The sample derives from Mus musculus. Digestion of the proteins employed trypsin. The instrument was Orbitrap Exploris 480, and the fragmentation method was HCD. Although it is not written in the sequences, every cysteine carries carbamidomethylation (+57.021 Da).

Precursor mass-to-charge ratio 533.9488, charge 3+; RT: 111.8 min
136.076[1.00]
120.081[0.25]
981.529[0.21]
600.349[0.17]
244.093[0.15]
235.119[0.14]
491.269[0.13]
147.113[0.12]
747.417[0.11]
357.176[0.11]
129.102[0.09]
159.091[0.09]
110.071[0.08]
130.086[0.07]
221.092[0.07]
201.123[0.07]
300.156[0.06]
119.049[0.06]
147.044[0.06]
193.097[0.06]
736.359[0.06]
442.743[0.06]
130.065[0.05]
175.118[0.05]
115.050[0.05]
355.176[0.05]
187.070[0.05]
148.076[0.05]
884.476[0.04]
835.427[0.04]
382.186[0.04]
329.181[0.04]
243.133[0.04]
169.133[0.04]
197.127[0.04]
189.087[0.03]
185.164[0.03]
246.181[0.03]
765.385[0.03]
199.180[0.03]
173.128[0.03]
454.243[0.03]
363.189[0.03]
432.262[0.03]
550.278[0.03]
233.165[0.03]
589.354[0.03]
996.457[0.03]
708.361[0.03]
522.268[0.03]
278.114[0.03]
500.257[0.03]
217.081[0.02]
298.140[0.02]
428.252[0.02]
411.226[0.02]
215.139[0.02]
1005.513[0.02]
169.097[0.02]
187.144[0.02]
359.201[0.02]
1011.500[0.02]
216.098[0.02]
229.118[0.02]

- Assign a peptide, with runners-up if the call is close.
  YGGELVPHFPAWVK
Probability correct: 99%

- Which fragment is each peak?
  y_1 at 147.113; y_2 at 246.181; y_3 at 432.262; y_5 at 600.349; y_6 at 747.417; y_7 at 884.476; y_7++ at 442.743; y_8 at 981.529; y_8++ at 491.269; b_2 at 221.092; b_3 at 278.114; y_1-H2O at 129.102; y_1-NH3 at 130.086; a_2 at 193.097; internal GG at 115.050; internal PA at 169.097; internal VP-CO at 169.133; internal GE at 187.070; internal VP at 197.127; internal EL-CO at 215.139; internal PH at 235.119; internal EL at 243.133; internal GGE at 244.093; internal GEL at 300.156; internal PAW at 355.176; internal GGEL at 357.176; internal PHF at 382.186; internal PAWV at 454.243; internal PHFPA at 550.278; internal PHFPAW at 736.359; imm(H) at 110.071; imm(F) at 120.081; imm(Y) at 136.076; imm(W) at 159.091

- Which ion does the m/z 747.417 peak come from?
  m/z 747.417 is identified as y_6, representing the last 6 residues (FPAWVK), charge 1+.